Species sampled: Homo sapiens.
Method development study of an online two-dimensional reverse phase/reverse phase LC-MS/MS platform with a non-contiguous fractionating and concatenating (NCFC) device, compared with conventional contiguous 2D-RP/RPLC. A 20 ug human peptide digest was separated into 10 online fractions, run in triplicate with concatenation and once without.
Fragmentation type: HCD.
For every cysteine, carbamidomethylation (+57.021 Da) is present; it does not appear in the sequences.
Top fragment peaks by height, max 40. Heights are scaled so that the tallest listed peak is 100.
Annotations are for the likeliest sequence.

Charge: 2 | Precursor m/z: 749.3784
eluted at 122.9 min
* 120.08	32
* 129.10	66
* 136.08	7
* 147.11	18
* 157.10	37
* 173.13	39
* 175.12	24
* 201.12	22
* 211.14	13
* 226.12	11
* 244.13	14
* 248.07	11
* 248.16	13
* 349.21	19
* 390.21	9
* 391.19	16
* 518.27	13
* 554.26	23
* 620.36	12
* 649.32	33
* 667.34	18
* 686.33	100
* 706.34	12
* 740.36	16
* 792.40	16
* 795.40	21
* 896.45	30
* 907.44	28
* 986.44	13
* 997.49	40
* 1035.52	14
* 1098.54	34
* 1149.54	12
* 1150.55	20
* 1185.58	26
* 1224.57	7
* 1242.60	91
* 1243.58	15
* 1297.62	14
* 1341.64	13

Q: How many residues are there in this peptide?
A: The peptide has 14 residues.

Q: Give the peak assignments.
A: [(129.10, "a2"), (136.08, "Y immonium"), (157.10, "b2"), (175.12, "y1"), (226.12, "internal-VGS-H2O"), (244.13, "internal-VGS"), (391.19, "y3"), (554.26, "y4"), (667.34, "y5"), (795.40, "y6"), (896.45, "y7"), (997.49, "y8"), (1098.54, "y9"), (1185.58, "y10"), (1242.60, "y11")]

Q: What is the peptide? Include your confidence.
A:
1) GVVGSTTTQLYTDR 0.99

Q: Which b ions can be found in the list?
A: b2.

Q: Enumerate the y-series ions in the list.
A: y1, y3, y4, y5, y6, y7, y8, y9, y10 and y11.

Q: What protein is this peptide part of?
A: Transforming growth factor-beta-induced protein ig-h3 (TGFBI, Q15582), residues 111 to 124.

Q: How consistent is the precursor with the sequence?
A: By calculation the m/z is 749.3808, which means an error of -3.2 ppm.